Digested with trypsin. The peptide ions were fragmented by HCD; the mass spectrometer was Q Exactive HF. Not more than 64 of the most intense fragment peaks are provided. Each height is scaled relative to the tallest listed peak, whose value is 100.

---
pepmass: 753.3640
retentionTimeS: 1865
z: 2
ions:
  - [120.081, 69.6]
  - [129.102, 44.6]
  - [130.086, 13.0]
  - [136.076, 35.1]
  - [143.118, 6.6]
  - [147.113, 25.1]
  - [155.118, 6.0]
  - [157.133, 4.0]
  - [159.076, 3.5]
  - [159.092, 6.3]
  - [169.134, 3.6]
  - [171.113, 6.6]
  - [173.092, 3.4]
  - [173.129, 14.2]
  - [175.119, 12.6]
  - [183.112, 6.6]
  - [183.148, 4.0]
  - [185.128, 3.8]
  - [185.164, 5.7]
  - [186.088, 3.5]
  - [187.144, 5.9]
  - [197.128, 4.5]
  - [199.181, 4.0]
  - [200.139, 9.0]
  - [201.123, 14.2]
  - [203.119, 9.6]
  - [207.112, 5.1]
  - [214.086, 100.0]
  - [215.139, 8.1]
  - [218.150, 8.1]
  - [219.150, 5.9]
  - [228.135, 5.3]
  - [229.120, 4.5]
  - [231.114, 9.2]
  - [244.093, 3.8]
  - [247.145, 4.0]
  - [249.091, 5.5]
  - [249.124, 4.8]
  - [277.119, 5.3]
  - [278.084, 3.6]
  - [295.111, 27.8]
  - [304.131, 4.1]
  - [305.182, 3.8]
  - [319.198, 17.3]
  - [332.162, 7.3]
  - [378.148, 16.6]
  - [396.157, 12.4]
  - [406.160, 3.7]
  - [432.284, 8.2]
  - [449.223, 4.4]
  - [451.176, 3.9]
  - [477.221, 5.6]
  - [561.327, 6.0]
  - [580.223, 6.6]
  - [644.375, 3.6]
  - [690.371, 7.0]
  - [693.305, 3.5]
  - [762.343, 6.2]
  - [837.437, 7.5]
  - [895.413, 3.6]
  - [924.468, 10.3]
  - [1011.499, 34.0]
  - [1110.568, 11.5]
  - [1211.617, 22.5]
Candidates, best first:
* FM[Oxidation]TVSSFEEITAK, firm, 99%
PTMs: oxidation on M2
Calculated monoisotopic mass: 1504.7119 Da
Mass error: +1.0 ppm
Intensity explained: 58%
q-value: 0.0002
Observed mass: 1504.713 Da
Order not shown by the fragments: F1-M2
Fragment ions:
147.113	y1
218.150	y2
319.198	y3
432.284	y4
561.327	y5
690.371	y6
837.437	y7
924.468	y8
1011.499	y9
1110.568	y10
1211.617	y11
295.111	b2
396.157	b3
129.102	y1-18
130.086	y1-17
200.139	y2-18
201.123	y2-17
231.114	b2-64
332.162	b3-64
378.148	b3-18
477.221	b4-18
173.092	TA internal
187.144	IT-28 internal
197.128	IT-18 internal
215.139	IT internal
249.091	M[Oxidation]T internal
249.124	FE-28 internal
277.119	FE internal
406.160	FEE internal
120.081	imm. F